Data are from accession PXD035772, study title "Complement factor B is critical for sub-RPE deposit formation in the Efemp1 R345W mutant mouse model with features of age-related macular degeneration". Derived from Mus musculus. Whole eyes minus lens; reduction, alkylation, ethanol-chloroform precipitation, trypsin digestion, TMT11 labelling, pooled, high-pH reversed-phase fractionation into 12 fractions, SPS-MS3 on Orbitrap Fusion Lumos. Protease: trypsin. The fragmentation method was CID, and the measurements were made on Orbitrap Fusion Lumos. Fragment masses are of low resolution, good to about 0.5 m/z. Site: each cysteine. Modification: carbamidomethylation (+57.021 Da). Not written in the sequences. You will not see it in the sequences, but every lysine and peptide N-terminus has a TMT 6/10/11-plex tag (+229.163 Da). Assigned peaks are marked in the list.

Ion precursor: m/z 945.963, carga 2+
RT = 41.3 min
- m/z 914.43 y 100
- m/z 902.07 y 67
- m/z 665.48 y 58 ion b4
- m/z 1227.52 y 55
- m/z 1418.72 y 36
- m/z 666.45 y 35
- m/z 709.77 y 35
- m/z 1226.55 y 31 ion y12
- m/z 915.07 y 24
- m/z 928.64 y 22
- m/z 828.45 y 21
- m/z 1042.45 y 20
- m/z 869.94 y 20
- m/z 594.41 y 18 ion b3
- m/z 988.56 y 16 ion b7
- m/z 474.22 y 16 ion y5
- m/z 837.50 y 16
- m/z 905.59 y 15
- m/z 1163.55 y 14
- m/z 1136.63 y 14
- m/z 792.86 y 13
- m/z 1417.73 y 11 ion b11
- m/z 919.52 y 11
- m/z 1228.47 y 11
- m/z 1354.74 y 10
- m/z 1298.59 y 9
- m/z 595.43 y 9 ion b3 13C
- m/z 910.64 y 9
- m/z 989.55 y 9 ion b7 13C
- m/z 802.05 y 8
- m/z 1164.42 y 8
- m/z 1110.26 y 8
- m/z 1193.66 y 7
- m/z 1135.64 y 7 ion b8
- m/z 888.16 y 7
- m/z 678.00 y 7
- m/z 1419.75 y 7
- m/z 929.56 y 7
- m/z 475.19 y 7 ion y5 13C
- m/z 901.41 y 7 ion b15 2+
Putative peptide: VQHAPPEM[Oxidation]GPQPSAEA
Confidence: medium
Observed mass: 1889.911 Da